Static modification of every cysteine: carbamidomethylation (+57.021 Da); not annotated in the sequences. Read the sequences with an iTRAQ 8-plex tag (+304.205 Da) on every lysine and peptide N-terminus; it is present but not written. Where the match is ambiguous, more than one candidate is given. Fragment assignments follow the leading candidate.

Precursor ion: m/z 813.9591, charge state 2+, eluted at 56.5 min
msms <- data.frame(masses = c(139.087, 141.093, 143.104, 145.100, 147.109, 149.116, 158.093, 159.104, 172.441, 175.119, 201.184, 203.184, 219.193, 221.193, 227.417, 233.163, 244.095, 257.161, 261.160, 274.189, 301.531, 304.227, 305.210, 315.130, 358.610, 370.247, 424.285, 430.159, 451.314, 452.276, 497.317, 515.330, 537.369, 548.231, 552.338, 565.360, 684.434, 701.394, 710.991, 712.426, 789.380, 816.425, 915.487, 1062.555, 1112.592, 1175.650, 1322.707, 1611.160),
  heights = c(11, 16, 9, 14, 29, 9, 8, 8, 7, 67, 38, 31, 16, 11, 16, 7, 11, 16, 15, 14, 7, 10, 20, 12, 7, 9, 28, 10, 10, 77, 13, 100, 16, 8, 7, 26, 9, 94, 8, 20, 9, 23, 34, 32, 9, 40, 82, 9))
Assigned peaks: {"175.119": "y1", "274.189": "y2", "515.330": "y4", "701.394": "y6", "816.425": "y7", "915.487": "y8", "1062.555": "y9", "1175.650": "y10", "452.276": "b1", "565.360": "b2", "712.426": "b3", "1112.592": "b7", "158.093": "y1-17", "257.161": "y2-17", "370.247": "y3-17", "497.317": "y4-18", "424.285": "a1", "537.369": "a2", "684.434": "a3", "233.163": "LF-28 internal", "244.095": "DQ internal", "261.160": "LF internal", "315.130": "ADQ internal", "430.159": "DADQ internal", "305.210": "cleaved tag"}
Best candidate: FLFVDADQIVR
Confidence: confident, 99%
Mods: only the fixed ones; Chemical formula: C69[13C]7H119N18[15N]O20; Precursor error: -2.9 ppm; Matched intensity: 66%; Neutral mass: 1625.904 Da

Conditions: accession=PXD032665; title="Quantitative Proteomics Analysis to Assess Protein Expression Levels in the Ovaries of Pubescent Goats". Species: Capra hircus. Sample details: strain: Anhui white goat; material: ovary; itraq mix: prepubertal and pubertal ovaries. enzyme=trypsin. Instrument: Q Exactive HF.